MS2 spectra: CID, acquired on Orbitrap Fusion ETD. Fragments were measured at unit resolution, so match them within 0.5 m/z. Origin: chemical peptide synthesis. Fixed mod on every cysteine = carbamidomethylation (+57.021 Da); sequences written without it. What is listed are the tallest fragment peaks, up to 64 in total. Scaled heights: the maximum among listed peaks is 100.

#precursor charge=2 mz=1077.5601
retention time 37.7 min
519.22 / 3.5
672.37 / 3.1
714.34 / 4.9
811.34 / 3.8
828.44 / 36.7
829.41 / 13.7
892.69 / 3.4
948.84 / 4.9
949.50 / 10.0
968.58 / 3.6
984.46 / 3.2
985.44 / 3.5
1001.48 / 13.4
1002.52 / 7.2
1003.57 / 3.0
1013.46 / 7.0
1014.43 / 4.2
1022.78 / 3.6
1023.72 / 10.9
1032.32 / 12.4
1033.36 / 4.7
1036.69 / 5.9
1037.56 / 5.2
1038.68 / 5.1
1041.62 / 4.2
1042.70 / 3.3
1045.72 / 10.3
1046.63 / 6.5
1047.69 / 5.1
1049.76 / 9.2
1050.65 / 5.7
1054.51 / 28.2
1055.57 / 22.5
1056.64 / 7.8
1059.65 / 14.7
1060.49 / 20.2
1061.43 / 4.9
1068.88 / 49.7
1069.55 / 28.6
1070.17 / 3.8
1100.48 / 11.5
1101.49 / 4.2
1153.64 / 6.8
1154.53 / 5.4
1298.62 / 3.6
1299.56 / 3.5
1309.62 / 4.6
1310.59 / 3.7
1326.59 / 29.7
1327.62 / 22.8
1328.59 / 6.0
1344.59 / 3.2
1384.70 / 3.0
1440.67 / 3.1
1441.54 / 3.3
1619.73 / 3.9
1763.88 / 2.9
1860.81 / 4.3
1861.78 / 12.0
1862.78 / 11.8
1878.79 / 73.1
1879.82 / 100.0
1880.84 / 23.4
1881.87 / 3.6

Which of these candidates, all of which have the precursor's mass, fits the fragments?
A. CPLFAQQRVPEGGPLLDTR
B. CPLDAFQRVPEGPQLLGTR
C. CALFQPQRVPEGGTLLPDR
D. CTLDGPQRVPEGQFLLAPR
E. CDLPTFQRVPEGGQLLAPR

Best fit: A
Count the b and y ions that match: 13 for A, 3 for B, 9 for C, 1 for D and 5 for E.

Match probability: 99%
Assignments: 1878.79 b17, 1068.88 precursor-H2O++, 828.44 y8, 1326.59 b11, 1054.51 y10, 1327.62 b11 isotope, 1055.57 y10 isotope, 829.41 y8 isotope, 1001.48 b8, 1861.78 b17-NH3, 1862.78 b17-NH3 isotope, 1100.48 b9, 949.50 y17++, 1002.52 b8 isotope, 1153.64 y11, 1154.53 y11 isotope, 714.34 y6, 1860.81 b17-H2O, 1101.49 b9 isotope, 1619.73 y15-NH3, 811.34 y8-NH3, 1298.62 a11, 1441.54 b13 isotope, 984.46 b8-NH3, 1440.67 b13, 1763.88 b16